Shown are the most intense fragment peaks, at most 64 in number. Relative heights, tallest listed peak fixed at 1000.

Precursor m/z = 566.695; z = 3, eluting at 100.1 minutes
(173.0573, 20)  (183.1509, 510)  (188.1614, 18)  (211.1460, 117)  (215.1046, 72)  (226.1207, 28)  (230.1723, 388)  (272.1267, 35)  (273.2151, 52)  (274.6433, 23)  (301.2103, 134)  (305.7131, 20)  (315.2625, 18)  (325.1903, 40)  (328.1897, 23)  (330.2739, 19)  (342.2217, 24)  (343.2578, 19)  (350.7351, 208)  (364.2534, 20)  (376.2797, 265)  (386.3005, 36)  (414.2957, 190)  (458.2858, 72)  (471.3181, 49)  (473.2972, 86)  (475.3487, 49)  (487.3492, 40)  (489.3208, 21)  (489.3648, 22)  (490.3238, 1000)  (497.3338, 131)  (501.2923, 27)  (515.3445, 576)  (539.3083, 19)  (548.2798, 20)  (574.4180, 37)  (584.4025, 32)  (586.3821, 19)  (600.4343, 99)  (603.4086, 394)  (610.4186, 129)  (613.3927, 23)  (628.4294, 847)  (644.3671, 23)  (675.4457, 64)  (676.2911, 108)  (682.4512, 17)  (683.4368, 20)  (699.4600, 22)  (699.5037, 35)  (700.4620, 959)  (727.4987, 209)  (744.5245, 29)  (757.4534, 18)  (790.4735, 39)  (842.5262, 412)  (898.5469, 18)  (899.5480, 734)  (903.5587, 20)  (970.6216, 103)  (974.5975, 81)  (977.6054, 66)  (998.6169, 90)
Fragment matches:
376.28,y1+
490.32,y2+
603.41,y3+
700.46,y4+
350.74,y4++
301.21,b1+
414.30,b2+
515.34,b3+
628.43,b4+
727.50,b5+
842.53,b6+
899.55,b7+
998.62,b8+
473.30,y2-NH3+
586.38,y3-NH3+
682.45,y4-H2O+
683.44,y4-NH3+
342.22,y4-NH3++
497.33,b3-H2O+
610.42,b4-H2O+
273.22,a1+
386.30,a2+
487.35,a3+
600.43,a4+
699.50,a5+
970.62,a8+
173.06,DG internal
183.15,PI-CO internal
211.15,PI internal
215.10,VD internal
272.13,VDG internal
325.19,PIN internal
328.19,LVD internal
230.17,intact tag
Best match: [+229.1629]-ALTLVDGVPINK[+229.1629], probability 99%
Modifications: a TMT 6/10/11-plex tag on the N-terminus and a TMT 6/10/11-plex tag on K12 | Theoretical neutral mass: 1697.0493 Da | Bonds covered: 11 of 11 | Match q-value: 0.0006 | Protein: Branched-chain-amino-acid aminotransferase (ilvE, B8FU94) | Location: 281-292 | Residues the ladder does not order: none

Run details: In terms of species, the sample is from Desulfitobacterium hafniense DCB-2. Sample conditions: strain: DCB-2; material: cells; extract: OFF-Gel peptide fraction; fraction: 06. Digestion: trypsin. The instrument in this experiment was Orbitrap Fusion Lumos; ions were fragmented by HCD.